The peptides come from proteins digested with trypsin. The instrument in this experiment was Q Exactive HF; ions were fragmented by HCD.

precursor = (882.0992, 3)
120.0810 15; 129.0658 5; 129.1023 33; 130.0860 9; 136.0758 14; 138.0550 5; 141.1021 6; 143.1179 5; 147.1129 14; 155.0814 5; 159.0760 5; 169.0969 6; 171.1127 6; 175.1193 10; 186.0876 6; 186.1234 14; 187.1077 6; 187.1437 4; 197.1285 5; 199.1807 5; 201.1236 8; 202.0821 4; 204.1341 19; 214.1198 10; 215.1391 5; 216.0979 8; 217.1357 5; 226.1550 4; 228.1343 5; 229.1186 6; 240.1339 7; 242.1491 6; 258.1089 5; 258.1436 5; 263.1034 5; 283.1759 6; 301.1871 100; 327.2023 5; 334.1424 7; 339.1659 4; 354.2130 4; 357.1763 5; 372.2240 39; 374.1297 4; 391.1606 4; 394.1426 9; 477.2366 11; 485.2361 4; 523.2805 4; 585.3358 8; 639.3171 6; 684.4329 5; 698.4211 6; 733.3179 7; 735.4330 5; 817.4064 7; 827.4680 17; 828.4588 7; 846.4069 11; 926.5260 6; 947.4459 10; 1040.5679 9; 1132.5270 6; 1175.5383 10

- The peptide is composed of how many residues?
  Length: 25 residues.

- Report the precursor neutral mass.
  Multiplying (m/z − 1.00728) by 3 gives a neutral mass of 2643.276 Da.

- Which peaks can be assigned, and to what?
  y1 = 147.11, y2 = 204.13, y3 = 301.19, y4 = 372.22, y6 = 585.34, y7 = 698.42, y8 = 827.47, y9 = 926.53, y10 = 1040.57, b2 = 258.14, b6 = 733.32, b7 = 846.41, b8 = 947.45, b10 = 1132.53, y1-H2O = 129.10, y1-NH3 = 130.09, y2-H2O = 186.12, y2-NH3 = 187.11, y3-H2O = 283.18, y4-H2O = 354.21, b2-H2O = 240.13, internal AP-CO = 141.10, internal VA-CO = 143.12, internal PG = 155.08, internal TG = 159.08, internal AP = 169.10, internal VA = 171.11, internal GQ = 186.09, internal LT-CO = 187.14, internal LT-H2O = 197.13, internal VE-CO = 201.12, internal NS = 202.08, internal VN = 214.12, internal LT = 215.14, internal SQ = 216.10, internal IN = 228.13, internal VE = 229.12, internal QL = 242.15, internal INV = 327.20, internal EIN-H2O = 339.17, internal EIN = 357.18, internal NSGD = 374.13

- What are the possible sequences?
  KEEMSQLTGQNSGDVNVEINVAPGK, 99%

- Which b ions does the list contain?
  b2, b6, b7, b8 and b10.

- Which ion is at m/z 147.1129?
  It is y1 at m/z 147.1129: the last residue (K), charge 1+.